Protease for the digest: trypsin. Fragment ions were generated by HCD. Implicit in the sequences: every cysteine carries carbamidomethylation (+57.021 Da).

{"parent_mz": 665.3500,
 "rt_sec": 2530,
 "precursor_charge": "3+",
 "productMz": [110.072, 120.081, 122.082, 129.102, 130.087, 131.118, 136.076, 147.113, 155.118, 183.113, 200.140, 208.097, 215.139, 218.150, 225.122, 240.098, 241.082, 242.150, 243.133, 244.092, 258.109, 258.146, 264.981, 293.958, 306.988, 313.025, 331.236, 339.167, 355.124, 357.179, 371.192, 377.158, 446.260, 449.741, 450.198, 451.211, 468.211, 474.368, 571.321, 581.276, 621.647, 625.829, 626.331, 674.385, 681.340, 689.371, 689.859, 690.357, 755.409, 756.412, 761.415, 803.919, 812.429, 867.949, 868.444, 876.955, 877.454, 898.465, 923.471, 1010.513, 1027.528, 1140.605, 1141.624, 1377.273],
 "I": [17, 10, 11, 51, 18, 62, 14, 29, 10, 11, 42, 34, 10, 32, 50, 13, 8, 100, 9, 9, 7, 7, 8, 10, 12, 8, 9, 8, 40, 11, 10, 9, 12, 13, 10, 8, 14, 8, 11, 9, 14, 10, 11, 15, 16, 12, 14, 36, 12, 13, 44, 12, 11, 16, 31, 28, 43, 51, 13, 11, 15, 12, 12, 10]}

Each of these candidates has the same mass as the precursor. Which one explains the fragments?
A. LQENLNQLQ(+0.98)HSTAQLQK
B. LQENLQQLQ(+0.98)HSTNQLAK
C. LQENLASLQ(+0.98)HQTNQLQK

Best fit: B
In terms of matched b and y ions, the counts are 6 for A, 14 for B and 6 for C.

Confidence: very high
Peak assignments: 110.072: imm(H); 129.102: y_1-H2O; 130.087: y_1-NH3; 147.113: y_1; 200.140: y_2-H2O; 215.139: internal LQ(+0.98)-CO; 218.150: y_2; 225.122: b_2-NH3; 240.098: internal QE-H2O; 242.150: b_2; 243.133: internal LQ(+0.98); 244.092: internal EN; 258.109: internal QE; 331.236: y_3; 339.167: internal ENL-H2O; 357.179: internal ENL; 371.192: b_3; 449.741: y_8++; 468.211: b_4-NH3; 625.829: y_11-H2O++; 626.331: y_11-H2O++ M+1; 674.385: y_6; 689.859: y_12-H2O++; 690.357: y_12-NH3++; 755.409: y_13++; 761.415: y_7; 803.919: y_14-NH3++; 812.429: y_14++; 867.949: y_15-H2O++; 868.444: y_15-NH3++; 876.955: y_15++; 877.454: y_15++ M+1; 898.465: y_8; 1027.528: y_9; 1140.605: y_10